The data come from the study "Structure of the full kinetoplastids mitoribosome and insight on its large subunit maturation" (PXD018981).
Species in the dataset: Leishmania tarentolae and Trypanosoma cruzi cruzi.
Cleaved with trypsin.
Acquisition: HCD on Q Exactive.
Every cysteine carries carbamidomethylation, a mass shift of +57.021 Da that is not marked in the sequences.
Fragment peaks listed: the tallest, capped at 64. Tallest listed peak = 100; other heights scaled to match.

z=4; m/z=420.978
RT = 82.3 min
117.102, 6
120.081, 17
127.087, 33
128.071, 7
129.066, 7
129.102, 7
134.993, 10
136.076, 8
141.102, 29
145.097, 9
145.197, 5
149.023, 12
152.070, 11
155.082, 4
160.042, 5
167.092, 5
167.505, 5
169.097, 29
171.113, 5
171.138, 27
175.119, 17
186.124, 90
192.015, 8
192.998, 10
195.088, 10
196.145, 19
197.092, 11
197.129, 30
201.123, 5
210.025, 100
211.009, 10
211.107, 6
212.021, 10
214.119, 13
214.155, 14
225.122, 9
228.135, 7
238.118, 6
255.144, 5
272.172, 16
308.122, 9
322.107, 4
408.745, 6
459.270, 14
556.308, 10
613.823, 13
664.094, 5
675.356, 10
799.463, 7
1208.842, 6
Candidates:
1. NVQLDGHTFQLRPR, near certain
Theoretical neutral mass: 1679.8856 Da
Bond coverage: 7 of 13
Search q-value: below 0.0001
Source protein: Enoyl-CoA hydratase/isomerase domain-containing protein (LtaPh_3633800, A0A640KUU3)
Residues whose order the peaks leave open: N1-V2, Q3-L4, G6-H7, F9-R12
Marked peaks: 186.124 (a2); 120.081 (immonium F); 175.119 (y1); 272.172 (y2); 459.270 (y7++); 214.119 (b2); 613.823 (y10++); 197.092 (b2-NH3); 556.308 (y9++); 799.463 (y6-NH3); 408.745 (y6++); 255.144 (y2-NH3)